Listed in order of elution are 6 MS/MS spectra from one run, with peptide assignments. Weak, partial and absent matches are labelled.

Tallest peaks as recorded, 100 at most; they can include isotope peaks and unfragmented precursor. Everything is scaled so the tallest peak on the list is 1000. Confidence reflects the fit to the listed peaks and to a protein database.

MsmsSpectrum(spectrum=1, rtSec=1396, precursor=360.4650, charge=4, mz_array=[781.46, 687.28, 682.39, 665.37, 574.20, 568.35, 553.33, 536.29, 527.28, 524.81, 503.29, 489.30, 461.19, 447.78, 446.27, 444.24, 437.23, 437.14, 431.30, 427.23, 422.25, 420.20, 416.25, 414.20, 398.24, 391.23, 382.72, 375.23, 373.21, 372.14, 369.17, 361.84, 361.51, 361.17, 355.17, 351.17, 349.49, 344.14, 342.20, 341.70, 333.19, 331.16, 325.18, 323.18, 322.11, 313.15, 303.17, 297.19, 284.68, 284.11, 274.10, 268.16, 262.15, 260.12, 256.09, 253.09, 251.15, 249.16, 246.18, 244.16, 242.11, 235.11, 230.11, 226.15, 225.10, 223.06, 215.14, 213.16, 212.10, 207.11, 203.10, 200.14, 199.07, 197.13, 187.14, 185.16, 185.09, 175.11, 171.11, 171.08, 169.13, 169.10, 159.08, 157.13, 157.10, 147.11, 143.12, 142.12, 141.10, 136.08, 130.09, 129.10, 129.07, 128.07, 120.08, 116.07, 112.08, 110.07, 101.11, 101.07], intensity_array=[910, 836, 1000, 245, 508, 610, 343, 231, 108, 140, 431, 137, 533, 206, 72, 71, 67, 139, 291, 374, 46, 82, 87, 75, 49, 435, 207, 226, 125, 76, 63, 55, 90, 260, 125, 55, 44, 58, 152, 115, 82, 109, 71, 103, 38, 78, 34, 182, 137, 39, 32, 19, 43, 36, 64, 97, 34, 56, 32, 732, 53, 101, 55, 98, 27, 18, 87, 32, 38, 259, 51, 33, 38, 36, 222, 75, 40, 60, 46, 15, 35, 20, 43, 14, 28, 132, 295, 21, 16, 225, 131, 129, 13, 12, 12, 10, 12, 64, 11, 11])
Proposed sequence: ITTGATIVNHK[Carbamidomethyl]VK
Assignment confidence: 70%
Could also be: anything else (confidence 30%)
Interpreted peaks:
y1 147.11
y2 246.18
y3 431.30
y4 568.35
y4^2 284.68
y5 682.39
y5^2 341.70
y6 781.46
y6^2 391.23
y7^2 447.78
b2 215.14
b4 373.21
b5 444.24
y1-18 129.10
y1-17 130.09
y5-17 665.37
y5-17^2 333.19
y6-17^2 382.72
y8-18^2 489.30
y9-18^2 524.81
y10-18^2 553.33
b2-18 197.13
b6-18 527.28
a2 187.14
a5 416.25
internal GA-28 101.07
internal GA 129.07
internal TG 159.08
internal TT-28 175.11
internal TT-18 185.09
internal IV-28 185.16
internal TT 203.10
internal TGA-18 212.10
internal IV 213.16
internal TGA 230.11
internal TTG-18 242.11
internal TTG 260.12
internal HK[Carbamidomethyl] 323.18
internal TTGA 331.16
internal VNH 351.17
internal HK[Carbamidomethyl]V 422.25
internal NHK[Carbamidomethyl] 437.23
internal VNHK[Carbamidomethyl] 536.29
imm. K 101.11
imm. H 110.07

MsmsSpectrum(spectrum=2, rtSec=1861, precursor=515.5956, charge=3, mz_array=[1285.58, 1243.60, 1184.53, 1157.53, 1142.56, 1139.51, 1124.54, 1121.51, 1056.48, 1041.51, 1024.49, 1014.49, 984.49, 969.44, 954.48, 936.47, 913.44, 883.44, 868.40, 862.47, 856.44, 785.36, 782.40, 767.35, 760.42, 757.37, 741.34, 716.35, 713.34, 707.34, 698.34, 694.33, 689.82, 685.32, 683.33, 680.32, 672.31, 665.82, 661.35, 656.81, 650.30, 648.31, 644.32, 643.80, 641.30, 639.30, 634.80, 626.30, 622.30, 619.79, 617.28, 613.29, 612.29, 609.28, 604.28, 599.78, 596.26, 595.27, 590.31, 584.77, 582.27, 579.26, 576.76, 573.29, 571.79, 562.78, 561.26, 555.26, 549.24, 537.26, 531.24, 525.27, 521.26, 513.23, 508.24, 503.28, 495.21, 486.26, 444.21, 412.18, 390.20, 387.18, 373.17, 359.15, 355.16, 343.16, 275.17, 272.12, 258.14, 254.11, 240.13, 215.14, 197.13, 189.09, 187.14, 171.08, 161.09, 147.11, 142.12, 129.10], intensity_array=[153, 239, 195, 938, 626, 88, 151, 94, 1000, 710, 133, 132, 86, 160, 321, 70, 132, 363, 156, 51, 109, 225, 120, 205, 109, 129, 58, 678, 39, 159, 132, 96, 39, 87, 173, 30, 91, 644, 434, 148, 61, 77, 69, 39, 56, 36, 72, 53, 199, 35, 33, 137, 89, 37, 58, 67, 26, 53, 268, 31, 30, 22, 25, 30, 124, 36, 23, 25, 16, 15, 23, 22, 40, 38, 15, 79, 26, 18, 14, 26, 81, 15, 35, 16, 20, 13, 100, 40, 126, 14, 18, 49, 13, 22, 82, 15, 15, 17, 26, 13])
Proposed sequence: ITSTTSATVASLDQK with a sodium ion in place of a proton (+21.982 Da); the site is not settled
Assignment confidence: 90%
Could also be: none
Interpreted peaks:
y1 147.11
y2 275.17
y3 412.18
y4 525.27
y5 612.29
y6 683.33
y7 782.40
y8 883.44
y9 954.48
y10 1041.51
y10^2 521.26
y11 1142.56
y11^2 571.79
y12 1243.60
y12^2 622.30
y13^2 665.82
y14^2 716.35
b2 215.14
y1-18 129.10
y2-17 258.14
y4-17 508.24
y5-17 595.27
y9-18 936.47
y10-17 1024.49
y11-18 1124.54
y11-18^2 562.78
y13-18^2 656.81
y14-18^2 707.34
b2-18 197.13
b5-18 486.26
b6-18 573.29
b7-18 644.32
a2 187.14
internal TS-28 161.09
internal TS-18 171.08
internal TS 189.09

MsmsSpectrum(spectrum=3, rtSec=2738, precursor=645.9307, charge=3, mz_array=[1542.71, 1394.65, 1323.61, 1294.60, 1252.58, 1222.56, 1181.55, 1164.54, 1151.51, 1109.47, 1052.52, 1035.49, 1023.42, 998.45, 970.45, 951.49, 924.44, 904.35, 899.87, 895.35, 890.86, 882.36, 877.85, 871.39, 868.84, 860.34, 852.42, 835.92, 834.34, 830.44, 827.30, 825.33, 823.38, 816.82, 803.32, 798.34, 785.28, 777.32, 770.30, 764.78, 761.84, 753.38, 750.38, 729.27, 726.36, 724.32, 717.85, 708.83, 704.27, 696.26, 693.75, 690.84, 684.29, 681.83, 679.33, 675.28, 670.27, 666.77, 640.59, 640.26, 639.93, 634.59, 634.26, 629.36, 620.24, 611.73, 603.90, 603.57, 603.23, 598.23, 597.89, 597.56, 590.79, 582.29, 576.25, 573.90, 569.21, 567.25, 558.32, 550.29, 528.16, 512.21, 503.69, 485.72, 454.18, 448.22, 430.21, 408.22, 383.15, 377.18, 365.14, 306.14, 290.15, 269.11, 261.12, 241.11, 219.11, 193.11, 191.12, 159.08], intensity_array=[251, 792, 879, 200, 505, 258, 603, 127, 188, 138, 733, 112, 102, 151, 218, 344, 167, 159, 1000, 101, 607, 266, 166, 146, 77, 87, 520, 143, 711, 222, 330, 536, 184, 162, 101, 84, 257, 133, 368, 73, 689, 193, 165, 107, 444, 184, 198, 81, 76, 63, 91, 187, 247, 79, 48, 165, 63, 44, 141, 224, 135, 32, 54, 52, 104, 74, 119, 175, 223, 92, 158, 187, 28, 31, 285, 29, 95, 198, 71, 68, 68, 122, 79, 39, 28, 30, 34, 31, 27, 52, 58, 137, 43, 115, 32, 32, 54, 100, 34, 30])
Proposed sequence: unidentified

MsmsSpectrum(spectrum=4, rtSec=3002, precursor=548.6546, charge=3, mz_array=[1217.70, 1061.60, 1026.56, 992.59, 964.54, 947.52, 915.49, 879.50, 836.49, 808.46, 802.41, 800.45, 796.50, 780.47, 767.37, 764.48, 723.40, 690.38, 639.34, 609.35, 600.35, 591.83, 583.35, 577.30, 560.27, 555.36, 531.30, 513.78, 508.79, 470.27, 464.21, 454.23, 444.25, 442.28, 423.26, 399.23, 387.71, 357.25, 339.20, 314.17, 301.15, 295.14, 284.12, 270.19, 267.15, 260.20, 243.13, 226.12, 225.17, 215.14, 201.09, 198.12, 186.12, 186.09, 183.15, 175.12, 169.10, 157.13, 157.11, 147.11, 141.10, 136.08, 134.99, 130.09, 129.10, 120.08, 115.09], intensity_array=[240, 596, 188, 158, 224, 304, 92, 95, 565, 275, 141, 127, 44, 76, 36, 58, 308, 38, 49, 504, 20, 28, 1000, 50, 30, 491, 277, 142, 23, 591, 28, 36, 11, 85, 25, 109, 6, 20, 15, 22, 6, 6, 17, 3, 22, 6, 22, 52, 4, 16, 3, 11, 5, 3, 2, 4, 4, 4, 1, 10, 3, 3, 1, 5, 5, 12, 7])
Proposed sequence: RIEAIPQIDK[Carbamidomethyl]YLK
Assignment confidence: 60%
Could also be: RIEAIPQID[Carbamidomethyl]KYLK (confidence 15%); anything else (confidence 25%)
Interpreted peaks (top candidate):
y1 147.11
y2 260.20
y3 423.26
y5 723.40
y6 836.49
y7 964.54
y8 1061.60
y8^2 531.30
b2 270.19
b3 399.23
b4 470.27
b5 583.35
b7 808.46
y1-18 129.10
y1-17 130.09
y7-17 947.52
a4 442.28
a5 555.36
a7 780.47
internal PQ-28 198.12
internal EA 201.09
internal IE-28 215.14
internal PQ 226.12
internal IE 243.13
internal DK[Carbamidomethyl] 301.15
internal IEA 314.17
internal IPQ 339.20
internal PQID 454.23
internal DK[Carbamidomethyl]Y 464.21
internal IDK[Carbamidomethyl]Y 577.30
internal PQIDK[Carbamidomethyl] 639.34
internal PQIDK[Carbamidomethyl]Y 802.41
imm. Y 136.08

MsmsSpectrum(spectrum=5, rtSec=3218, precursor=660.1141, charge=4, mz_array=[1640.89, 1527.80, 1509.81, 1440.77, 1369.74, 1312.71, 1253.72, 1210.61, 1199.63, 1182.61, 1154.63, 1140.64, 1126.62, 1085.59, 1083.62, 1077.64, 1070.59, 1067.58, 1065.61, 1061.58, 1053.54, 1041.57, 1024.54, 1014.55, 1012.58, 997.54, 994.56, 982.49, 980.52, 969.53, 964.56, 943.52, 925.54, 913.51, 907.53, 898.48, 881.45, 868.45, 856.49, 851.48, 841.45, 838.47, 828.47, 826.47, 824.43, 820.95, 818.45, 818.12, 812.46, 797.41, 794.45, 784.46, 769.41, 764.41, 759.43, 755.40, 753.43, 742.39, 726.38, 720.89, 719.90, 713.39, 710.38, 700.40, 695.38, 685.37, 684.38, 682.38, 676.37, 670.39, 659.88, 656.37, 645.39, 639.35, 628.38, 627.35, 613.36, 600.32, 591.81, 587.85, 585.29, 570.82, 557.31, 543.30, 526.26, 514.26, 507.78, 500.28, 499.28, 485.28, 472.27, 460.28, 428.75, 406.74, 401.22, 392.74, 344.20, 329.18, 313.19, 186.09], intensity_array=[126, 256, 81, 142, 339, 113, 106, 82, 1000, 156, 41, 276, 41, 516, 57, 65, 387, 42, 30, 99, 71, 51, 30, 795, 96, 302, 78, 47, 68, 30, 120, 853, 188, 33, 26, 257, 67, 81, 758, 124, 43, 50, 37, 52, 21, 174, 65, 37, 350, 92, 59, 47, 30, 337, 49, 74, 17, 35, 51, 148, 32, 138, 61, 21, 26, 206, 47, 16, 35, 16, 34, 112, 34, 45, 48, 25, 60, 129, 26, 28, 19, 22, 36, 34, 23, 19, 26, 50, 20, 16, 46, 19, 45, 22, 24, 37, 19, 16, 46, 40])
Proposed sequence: GQPSKPFVGVLSAGINAASPNK[Carbamidomethyl]ELAK
Assignment confidence: 85%
Could also be: anything else (confidence 15%)
Modifications: carbamidomethylation on K22
Interpreted peaks:
y4 460.28
y5 645.39
y6 759.43
y7 856.49
y7^2 428.75
y8 943.52
y9 1014.55
y9^2 507.78
y10 1085.59
y10^2 543.30
y11 1199.63
y11^2 600.32
y12 1312.71
y13 1369.74
y13^2 685.37
y14 1440.77
y14^2 720.89
y15 1527.80
y15^2 764.41
y16 1640.89
y16^2 820.95
y21^2 1070.59
y24^3 818.12
b2 186.09
b7 742.39
b8 841.45
b9 898.48
b10 997.54
b10^2 499.28
b15^2 719.90
y7-18 838.47
y10-18 1067.58
y11-17 1182.61
y11-17^2 591.81
y13-18^2 676.37
y15-18 1509.81
y15-18^2 755.40
y21-18^2 1061.58
b8-17 824.43
b9-17 881.45
b10-17 980.52
internal PSK 313.19
internal LSAG 329.18
internal PFV 344.20
internal PFVG 401.22
internal PFVGV 500.28
internal PNK[Carbamidomethyl]E 526.26
internal PSKPF 557.31
internal PNK[Carbamidomethyl]EL 639.35
internal PSKPFV 656.37
internal PNK[Carbamidomethyl]ELA 710.38
y24^3+i 818.45

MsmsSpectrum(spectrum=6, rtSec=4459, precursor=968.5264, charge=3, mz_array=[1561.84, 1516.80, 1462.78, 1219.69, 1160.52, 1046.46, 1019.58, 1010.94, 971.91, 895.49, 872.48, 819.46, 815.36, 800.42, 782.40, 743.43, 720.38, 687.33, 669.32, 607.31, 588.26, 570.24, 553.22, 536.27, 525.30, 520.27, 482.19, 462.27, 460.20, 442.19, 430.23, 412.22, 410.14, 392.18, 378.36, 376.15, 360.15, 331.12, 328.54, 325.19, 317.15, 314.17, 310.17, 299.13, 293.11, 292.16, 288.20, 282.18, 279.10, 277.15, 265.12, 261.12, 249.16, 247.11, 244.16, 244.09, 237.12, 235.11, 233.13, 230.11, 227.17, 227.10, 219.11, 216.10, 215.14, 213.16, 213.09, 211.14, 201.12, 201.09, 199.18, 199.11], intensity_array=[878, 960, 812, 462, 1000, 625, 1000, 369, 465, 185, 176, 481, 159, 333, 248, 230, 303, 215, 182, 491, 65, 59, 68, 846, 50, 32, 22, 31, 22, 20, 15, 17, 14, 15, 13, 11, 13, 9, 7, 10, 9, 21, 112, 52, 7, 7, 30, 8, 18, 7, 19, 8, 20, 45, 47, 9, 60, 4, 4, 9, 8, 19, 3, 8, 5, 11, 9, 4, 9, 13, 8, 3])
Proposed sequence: QSAETAVLLSGATIVDQSISIVLAPEYK
Assignment confidence: 90%
Could also be: none
Modifications: none
Termini: one end was not made by the enzyme
Interpreted peaks:
y2 310.17
y4 536.27
y5 607.31
y6 720.38
y7 819.46
y9 1019.58
y11 1219.69
y13 1462.78
y14 1561.84
b2 216.10
b6 588.26
b7 687.33
b8 800.42
y2-18 292.16
b6-18 570.24
b7-18 669.32
b8-18 782.40
b9-18 895.49
internal PE-28 199.11
internal LL-28 199.18
internal AE 201.09
internal LS 201.12
internal VL 213.16
internal TI 215.14
internal PE 227.10
internal LL 227.17
internal GAT 230.11
internal DQ 244.09
internal EY-28 265.12
internal LAP 282.18
internal EY 293.11
internal SGAT 317.15
internal DQS 331.12

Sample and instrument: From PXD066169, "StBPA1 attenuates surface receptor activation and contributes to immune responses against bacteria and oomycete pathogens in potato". The sample is from Solanum tuberosum. The study examines how the potato immune regulator StBPA1 controls pattern-recognition receptor signalling and resistance to bacterial wilt and late blight. This run is an in vitro kinase assay in which recombinant GST-StBPA was incubated with the MBP-StBAK1 kinase domain, and phosphorylation sites on StBPA were mapped by LC-MS/MS. Proteins were digested with trypsin. Acquired on Q Exactive.